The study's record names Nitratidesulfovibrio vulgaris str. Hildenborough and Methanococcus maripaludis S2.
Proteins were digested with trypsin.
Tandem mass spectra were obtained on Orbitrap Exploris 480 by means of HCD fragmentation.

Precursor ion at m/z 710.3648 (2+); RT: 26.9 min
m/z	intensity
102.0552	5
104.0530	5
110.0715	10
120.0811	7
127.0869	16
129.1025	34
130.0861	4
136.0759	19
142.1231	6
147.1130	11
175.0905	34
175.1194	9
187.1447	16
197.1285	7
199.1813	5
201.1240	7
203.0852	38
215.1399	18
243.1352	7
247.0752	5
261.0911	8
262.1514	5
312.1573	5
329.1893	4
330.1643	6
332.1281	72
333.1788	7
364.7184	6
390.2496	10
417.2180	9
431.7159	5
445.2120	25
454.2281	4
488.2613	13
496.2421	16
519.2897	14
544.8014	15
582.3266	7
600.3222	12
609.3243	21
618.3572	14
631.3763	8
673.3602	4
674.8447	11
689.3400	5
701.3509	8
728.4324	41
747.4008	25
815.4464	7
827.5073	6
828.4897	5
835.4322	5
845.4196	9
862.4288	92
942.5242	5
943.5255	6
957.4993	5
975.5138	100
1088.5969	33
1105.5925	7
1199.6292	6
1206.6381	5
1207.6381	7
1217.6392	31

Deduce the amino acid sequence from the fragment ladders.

Precursor m/z = 710.3648, charge = 2+, neutral mass = 1418.715 Da.

y series | from C-terminus | start H2O + H+ (19.018):
y1 175.1194: +156.1016 = R
y2 262.1514: +87.0320 = S
y3 390.2496: +128.0982 = K
y4 519.2897: +129.0401 = E
y5 618.3572: +99.0675 = V
y6 747.4008: +129.0436 = E
y7 862.4288: +115.0280 = D
y8 975.5138: +113.0850 = L/I
y9 1088.5969: +113.0831 = L/I
y10 1217.6392: +129.0423 = E
From the final y ion to the whole peptide (MH+): 202.08 = a gap that fits A + M, or C + V, or T + T (order open)

Reading the b ions from the N-terminus, with a proton (1.007) as the start:
b2 203.0852: +202.0779 = a gap that fits A + M, or C + V, or D + S, or T + T (order open)
b3 332.1281: +129.0429 = E
b4 445.2120: +113.0839 = L/I

So far the sequence reads <gap 202.0779>ELLDEVEKSR, with masses in place of the unread parts. Leu and Ile weigh the same, so both are written L.

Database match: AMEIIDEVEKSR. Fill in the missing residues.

AM weighs 202.078, for the gap of 202.0779.
Whole peptide: calculated 1418.708 Da, measured 1418.715.

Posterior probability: 99%
Peak annotations: 175.12 y1, 262.15 y2, 390.25 y3, 519.29 y4, 618.36 y5, 747.40 y6, 862.43 y7, 431.72 y7^2, 975.51 y8, 488.26 y8^2, 1088.60 y9, 544.80 y9^2, 1217.64 y10, 609.32 y10^2, 674.84 y11^2, 203.09 b2, 332.13 b3, 445.21 b4, 957.50 y8-H2O, 1199.63 y10-H2O, 600.32 y10-H2O^2, 175.09 a2, 417.22 a4, 701.35 prec-H2O^2, 243.14 int(EI), 261.09 int(ME), 102.06 imm E, 104.05 imm M
Likely also present: ITDLSYNLTYDVPPSTAKK, 3+, precursor 709.38. Ions: 147.11 y1, 215.14 b2, 330.16 b3, 631.38 y6, 728.43 y7, 942.52 y9, 1105.59 y10, 1206.64 y11